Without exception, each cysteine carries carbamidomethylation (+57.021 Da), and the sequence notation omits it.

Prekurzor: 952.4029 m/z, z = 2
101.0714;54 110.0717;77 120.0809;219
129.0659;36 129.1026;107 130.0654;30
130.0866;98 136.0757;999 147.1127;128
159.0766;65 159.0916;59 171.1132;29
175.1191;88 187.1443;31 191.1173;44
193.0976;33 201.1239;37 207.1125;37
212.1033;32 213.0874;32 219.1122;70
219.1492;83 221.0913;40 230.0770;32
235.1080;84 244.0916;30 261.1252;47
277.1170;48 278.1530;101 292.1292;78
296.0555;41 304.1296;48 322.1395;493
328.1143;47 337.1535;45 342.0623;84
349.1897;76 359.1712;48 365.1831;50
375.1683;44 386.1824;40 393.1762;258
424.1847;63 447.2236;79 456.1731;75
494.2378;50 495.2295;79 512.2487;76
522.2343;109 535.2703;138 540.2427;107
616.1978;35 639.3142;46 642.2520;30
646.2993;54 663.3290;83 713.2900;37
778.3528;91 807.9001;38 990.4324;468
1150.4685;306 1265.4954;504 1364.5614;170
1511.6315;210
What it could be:
1. TGYAFVDCPDDQWAMK	0.99
PTMs: only the fixed ones
Monoisotopic mass: 1902.7917 Da
Precursor error: -0.2 ppm
Bonds covered: 13 of 15
From protein: Insulin-like growth factor 2 mRNA-binding protein 1 (igf2bp1, A0A0B4J1A6)
Position in protein: 37-52
Measured neutral mass: 1902.791 Da
Stretches of unproven order: T1-G2, P9-D10
Fragment assignments: 101.0714 imm. Q, 120.0809 imm. F, 129.1026 y1-H2O, 130.0866 y1-NH3, 136.0757 imm. Y, 147.1127 y1, 159.0766 b2, 159.0916 imm. W, 191.1173 internal-AF-CO, 193.0976 internal-GY-CO, 207.1125 internal-YA-CO, 213.0874 internal-PD, 219.1122 internal-AF, 221.0913 internal-GY, 235.1080 internal-YA, 244.0916 internal-DQ, 261.1252 y2-NH3, 278.1530 y2, 292.1292 internal-GYA, 304.1296 b3-H2O, 322.1395 b3, 328.1143 internal-PDD, 349.1897 y3, 365.1831 a4, 375.1683 b4-H2O, 386.1824 internal-QWA, 393.1762 b4, 456.1731 internal-PDDQ, 512.2487 a5, 522.2343 b5-H2O, 535.2703 y4, 540.2427 b5, 639.3142 b6, 642.2520 internal-PDDQW, 646.2993 y5-NH3, 663.3290 y5, 713.2900 internal-PDDQWA, 778.3528 y6, 990.4324 y8, 1150.4685 y9, 1265.4954 y10, 1364.5614 y11, 1511.6315 y12

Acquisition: Source species: Danio rerio. Experimental condition: material: larval heads. Peptides were produced with trypsin as the protease. Recorded on Q Exactive. The peak lists were processed by MaxQuant, which moves fragments of known charge to their 1+ m/z.